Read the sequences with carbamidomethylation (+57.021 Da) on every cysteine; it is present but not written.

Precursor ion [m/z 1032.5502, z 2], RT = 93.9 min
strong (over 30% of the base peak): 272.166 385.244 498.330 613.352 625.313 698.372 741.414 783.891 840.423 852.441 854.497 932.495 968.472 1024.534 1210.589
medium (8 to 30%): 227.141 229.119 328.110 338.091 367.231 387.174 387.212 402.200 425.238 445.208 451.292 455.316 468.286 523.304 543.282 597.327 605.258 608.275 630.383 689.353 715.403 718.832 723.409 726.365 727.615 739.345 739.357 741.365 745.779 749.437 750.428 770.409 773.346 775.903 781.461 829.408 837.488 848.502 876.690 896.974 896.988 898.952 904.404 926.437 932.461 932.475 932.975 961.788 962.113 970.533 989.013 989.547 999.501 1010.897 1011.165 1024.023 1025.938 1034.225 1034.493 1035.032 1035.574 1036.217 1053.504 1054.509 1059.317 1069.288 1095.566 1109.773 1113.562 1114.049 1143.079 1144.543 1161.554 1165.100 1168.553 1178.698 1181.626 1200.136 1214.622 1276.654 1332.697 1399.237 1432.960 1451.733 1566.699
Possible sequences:
1. SIALLDQLDKDINTFAMR (confidence 0.99)
PTMs: none | Chemical formula: C90H150N24O29S | Calculated monoisotopic mass: 2063.0721 Da | Precursor error: +6.6 ppm | Explained intensity: 41% | Bonds covered: 12 of 17 | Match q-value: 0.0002 | Precursor neutral mass: 2063.086 Da | Peptide ends: one end was not made by the enzyme | Order taken from the database: K10-D11, T14-R18
Peak assignments: 229.119 (internal LD) | 272.166 (b3) | 367.231 (b4-H2O) | 385.244 (b4) | 498.330 (b5) | 608.275 (y5-NH3) | 613.352 (b6) | 625.313 (y5) | 723.409 (b7-H2O) | 726.365 (y12++) | 739.357 (y6) | 741.414 (b7) | 783.891 (y13++) | 837.488 (b8-NH3) | 840.423 (y14++) | 852.441 (y7) | 854.497 (b8) | 896.974 (y15++) | 932.495 (y16++) | 989.013 (y17++) | 1024.023 (prec-NH3++) | 1095.566 (y9) | 1210.589 (y10) | 1451.733 (y12)

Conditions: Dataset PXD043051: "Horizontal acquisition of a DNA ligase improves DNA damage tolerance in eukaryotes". Origin (species): Adineta vaga. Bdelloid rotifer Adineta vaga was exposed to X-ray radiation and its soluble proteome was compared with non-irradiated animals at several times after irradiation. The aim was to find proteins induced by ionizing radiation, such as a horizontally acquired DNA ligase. Sample conditions: material: whole animal soluble protein extract. Protease used: trypsin. Mass spectrometer used: timsTOF Pro.